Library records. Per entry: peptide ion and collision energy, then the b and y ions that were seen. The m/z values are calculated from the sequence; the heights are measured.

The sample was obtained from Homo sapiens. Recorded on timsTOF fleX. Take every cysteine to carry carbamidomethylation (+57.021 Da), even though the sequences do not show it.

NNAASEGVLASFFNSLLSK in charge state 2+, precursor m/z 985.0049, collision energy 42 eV
808.456 17 y7
856.416 88 b9
927.453 39 b10
955.525 33 y8
1014.485 36 b11
1042.557 100 y9
1113.594 95 y10

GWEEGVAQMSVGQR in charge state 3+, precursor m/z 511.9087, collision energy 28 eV
658.283 42 b6
729.320 57 b7
805.398 35 y7
857.379 100 b8
876.436 24 y8
975.504 64 y9
988.419 13 b9
1032.526 31 y10

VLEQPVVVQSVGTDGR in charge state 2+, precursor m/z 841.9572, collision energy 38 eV
691.337 57 y7
819.396 48 y8
864.519 25 b8
918.464 100 y9
992.578 35 b9
1017.532 49 y10
1079.609 10 b10
1116.601 22 y11
1213.654 64 y12

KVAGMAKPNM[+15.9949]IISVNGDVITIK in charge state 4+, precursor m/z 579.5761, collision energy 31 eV
579.840 34 y11(2+)
636.382 76 y12(2+)
783.455 68 b8
871.950 66 b17(2+)
897.497 38 b9
958.557 100 y9
1028.550 70 b20(2+)
1044.533 14 b10
1044.563 53 y20(2+)
1045.589 84 y10
1158.673 13 y11

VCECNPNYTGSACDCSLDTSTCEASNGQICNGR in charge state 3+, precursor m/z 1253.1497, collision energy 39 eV
827.849 80 y15(2+)
885.362 50 y16(2+)
918.421 92 y8
1005.453 40 y9
1037.381 85 b8
1076.490 93 y10
1122.949 100 y20(2+)